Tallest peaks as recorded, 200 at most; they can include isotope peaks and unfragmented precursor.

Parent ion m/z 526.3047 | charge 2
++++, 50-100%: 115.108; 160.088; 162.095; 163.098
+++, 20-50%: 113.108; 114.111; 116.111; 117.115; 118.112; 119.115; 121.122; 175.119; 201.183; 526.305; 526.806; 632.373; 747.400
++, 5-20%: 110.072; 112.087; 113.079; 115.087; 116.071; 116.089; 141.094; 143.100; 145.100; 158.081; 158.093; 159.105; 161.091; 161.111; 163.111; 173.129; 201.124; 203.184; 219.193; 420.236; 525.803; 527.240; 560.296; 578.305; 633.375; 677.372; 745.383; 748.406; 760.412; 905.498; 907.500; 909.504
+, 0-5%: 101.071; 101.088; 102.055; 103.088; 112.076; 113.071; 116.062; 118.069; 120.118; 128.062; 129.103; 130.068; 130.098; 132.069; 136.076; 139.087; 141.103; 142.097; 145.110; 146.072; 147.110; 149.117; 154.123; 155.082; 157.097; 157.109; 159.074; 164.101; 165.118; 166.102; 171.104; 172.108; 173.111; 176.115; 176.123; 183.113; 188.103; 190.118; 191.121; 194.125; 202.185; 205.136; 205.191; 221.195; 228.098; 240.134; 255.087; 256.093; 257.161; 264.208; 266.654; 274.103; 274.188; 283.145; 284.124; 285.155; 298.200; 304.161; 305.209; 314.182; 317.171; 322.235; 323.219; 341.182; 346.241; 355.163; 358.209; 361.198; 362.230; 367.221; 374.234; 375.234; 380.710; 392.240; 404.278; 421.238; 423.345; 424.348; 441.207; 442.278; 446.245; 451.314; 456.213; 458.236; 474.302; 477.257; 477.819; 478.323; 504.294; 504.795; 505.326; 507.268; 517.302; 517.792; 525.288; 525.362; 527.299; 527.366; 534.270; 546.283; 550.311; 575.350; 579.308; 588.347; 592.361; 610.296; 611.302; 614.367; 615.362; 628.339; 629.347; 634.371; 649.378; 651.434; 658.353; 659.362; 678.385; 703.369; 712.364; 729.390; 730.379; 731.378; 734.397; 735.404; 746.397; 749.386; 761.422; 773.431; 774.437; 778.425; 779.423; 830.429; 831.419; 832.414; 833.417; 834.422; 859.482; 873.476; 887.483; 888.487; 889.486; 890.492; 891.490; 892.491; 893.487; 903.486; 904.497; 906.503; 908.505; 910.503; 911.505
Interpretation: [+304.2054]-DGTVTVR [99%]
Mods: an iTRAQ 8-plex tag on the N-terminus | Chemical formula: C37[13C]7H78N13[15N]O15 | Precursor error: -2.6 ppm | Explained intensity: 42% | Cleavages seen: 6 of 6 | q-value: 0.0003 | Residues the ladder does not order: none
Fragment assignments:
175.119  y1
274.188  y2
375.234  y3
474.302  y4
575.350  y5
632.373  y6
420.236  b1
477.257  b2
578.305  b3
677.372  b4
778.425  b5
157.109  y1-H2O
158.093  y1-NH3
257.161  y2-NH3
358.209  y3-NH3
614.367  y6-H2O
560.296  b3-H2O
659.362  b4-H2O
760.412  b5-H2O
859.482  b6-H2O
392.240  a1
550.311  a3
649.378  a4
517.302  parent-H2O^2+
517.792  parent-NH3^2+
526.305  parent^2+
112.087  immonium R-NH3
305.209  whole tag
113.108  reporter
114.111  reporter
115.108  reporter
116.111  reporter
117.115  reporter
118.112  reporter
119.115  reporter
120.118  reporter
121.122  reporter
176.123  y1 isotope
421.238  b1 isotope
526.806  parent^2+ isotope
579.308  b3 isotope
633.375  y6 isotope
761.422  b5-H2O isotope
779.423  b5 isotope

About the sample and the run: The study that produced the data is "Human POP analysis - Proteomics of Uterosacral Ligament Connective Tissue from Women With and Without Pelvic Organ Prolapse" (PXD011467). The sample was sourced from Homo sapiens. Sample details: material: uterosacral ligament connective tissue. For digestion, trypsin was used. Tandem mass spectra were obtained on Q Exactive.